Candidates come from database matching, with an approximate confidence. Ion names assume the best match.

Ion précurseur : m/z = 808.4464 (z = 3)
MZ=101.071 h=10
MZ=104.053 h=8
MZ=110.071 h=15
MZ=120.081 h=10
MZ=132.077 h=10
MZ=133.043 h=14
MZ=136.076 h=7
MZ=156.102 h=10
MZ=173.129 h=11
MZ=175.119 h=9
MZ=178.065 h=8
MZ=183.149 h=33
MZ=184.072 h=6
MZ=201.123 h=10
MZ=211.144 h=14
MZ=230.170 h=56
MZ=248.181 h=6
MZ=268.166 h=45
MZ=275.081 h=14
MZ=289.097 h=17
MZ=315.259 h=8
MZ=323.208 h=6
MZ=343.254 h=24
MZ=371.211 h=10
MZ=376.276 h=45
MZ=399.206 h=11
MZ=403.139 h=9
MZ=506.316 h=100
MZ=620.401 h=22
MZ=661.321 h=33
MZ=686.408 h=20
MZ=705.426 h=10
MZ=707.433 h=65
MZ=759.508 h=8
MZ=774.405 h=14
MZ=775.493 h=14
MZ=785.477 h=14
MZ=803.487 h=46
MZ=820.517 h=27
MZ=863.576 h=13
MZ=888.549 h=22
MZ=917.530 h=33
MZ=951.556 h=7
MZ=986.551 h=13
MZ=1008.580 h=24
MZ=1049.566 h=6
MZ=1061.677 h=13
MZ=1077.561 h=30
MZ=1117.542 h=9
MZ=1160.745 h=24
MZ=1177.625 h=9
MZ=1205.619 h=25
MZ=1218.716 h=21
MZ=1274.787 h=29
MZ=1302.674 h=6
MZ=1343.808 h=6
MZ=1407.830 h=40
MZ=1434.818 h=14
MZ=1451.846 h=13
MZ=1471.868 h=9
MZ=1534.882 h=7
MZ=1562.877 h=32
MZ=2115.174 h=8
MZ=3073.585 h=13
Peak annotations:
- y1 +K[TMT6plex], 376.28
- y3 +LM, 620.40
- y4 +S, 707.43
- y5 +I, 820.52
- y6 +M, 951.56
- y7 +G, 1008.58
- y9 +PL, 1218.72
- b1 +[TMT6plex]-I, 343.25
- b2 +Y, 506.32
- b5 +PTV, 803.49
- b6 +N, 917.53
- b7 +C[Carbamidomethyl], 1077.56
- b8 +Q, 1205.62
- b9 +P, 1302.67
- b4-H2O, 686.41
- b5-H2O, 785.48
- a1, 315.26
- a5, 775.49
- a7, 1049.57
- a8, 1177.63
- internal TV-CO, 173.13
- internal PL-CO, 183.15
- internal TV, 201.12
- internal PL, 211.14
- internal PLG, 268.17
- internal NC[Carbamidomethyl], 275.08
- internal C[Carbamidomethyl]Q, 289.10
- internal PLGM, 399.21
- internal NC[Carbamidomethyl]Q, 403.14
- Imm-Q, 101.07
- Imm-M, 104.05
- Imm-C(cam), 133.04
- Imm-Y, 136.08
- cleaved tag, 230.17
Suggested sequence: [TMT6plex]-IYPTVNC[Carbamidomethyl]QPLGMISLMK[TMT6plex]
Confidence: confident
Runners-up: -
Mods: a TMT 6/10/11-plex tag on the N-terminus, carbamidomethylation on C7 and a TMT 6/10/11-plex tag on K17
Error: -0.8 ppm
Backbone bonds with an ion: 13 of 16
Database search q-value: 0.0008
Protein: Kininogen-1 (KNG1, P01042)
Taxon: Homo sapiens

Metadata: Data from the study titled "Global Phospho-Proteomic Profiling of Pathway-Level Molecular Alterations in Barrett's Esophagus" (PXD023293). Sample from Homo sapiens. Sample conditions: material: esophageal biopsy; multiplexed: Barrett's esophagus, paired adjacent normal and non-Barrett's control biopsies. Digestion: trypsin. The instrument was Q Exactive HF-X. The software merged each recognised isotope cluster into one peak at charge 1.